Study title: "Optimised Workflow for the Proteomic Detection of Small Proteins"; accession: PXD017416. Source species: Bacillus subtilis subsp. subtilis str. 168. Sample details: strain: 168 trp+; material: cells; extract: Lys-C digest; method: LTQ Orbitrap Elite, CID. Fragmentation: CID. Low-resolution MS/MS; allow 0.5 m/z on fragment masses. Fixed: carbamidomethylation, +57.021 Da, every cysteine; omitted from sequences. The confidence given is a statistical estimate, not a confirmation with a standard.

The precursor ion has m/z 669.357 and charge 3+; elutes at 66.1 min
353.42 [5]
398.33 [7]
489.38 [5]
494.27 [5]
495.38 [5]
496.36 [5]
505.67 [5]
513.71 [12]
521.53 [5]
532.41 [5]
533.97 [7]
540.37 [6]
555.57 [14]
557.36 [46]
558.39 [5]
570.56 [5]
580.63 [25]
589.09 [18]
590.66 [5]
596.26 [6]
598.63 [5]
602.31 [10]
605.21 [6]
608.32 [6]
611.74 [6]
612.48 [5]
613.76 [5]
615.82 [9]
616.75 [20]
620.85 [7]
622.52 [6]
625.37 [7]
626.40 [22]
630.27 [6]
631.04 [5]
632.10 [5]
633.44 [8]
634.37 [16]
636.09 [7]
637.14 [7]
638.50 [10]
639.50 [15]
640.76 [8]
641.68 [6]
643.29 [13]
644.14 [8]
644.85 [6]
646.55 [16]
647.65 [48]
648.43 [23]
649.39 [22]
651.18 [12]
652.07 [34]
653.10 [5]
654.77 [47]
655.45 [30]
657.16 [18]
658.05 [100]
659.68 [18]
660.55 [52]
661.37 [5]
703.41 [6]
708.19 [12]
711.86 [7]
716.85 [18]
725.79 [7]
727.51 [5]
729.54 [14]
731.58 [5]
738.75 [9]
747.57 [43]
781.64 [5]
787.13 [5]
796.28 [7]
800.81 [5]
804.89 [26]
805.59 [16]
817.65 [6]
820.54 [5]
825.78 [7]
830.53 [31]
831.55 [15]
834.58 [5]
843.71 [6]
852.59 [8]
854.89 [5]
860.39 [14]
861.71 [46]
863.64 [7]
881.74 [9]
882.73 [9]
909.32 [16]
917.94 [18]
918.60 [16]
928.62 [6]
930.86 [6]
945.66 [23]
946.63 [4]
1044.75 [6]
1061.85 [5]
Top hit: [Carbamyl]-KLLDGTYKVDTATPANQK (low) or K[Carbamyl]LLDGTYKVDTATPANQK (low)
Neutral mass: 2005.049 Da
Fragment assignments under the best match: [(557.36, "y5"), (729.54, "y7"), (830.53, "y8"), (747.57, "y14²⁺"), (804.89, "y15²⁺"), (861.71, "y16²⁺"), (917.94, "y17²⁺"), (398.33, "b3"), (834.58, "b7"), (589.09, "b10²⁺"), (639.50, "b11²⁺"), (945.66, "y9 or b8-NH3"), (558.39, "y5+i"), (831.55, "y8+i")]